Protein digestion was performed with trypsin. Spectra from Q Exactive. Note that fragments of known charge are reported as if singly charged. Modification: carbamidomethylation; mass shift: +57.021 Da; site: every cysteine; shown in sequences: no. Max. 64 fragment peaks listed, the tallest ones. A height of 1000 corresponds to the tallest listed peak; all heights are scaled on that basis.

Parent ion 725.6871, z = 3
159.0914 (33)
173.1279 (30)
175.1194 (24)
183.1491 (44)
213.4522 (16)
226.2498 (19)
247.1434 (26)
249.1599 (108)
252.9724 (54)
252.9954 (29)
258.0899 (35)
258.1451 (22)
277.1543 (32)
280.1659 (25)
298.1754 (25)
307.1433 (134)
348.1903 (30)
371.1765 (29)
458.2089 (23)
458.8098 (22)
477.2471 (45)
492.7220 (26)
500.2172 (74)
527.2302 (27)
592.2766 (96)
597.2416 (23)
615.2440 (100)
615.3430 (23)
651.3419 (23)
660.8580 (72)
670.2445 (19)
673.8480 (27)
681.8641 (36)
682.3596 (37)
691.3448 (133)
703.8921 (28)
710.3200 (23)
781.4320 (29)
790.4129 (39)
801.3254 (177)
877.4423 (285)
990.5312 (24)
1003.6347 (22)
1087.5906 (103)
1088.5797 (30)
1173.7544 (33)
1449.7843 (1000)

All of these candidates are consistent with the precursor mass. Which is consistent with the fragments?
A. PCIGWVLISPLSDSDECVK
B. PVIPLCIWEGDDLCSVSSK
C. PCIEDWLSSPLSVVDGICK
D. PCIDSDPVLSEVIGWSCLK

(C)
Tally of matched b and y ions: 2 for A, 0 for B, 13 for C and 2 for D.

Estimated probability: 0.99
Ion assignments: y2 at 307.14 | y4 at 477.25 | y5 at 592.28 | y6 at 691.34 | y7 at 790.41 | y8 at 877.44 | y9 at 990.53 | y10 at 1087.59 | b2 at 258.09 | b3 at 371.18 | b4 at 500.22 | b5 at 615.24 | b6 at 801.33 | b5-H2O at 597.24 | SPL-H2O internal at 280.17 | SPL internal at 298.18 | W immonium at 159.09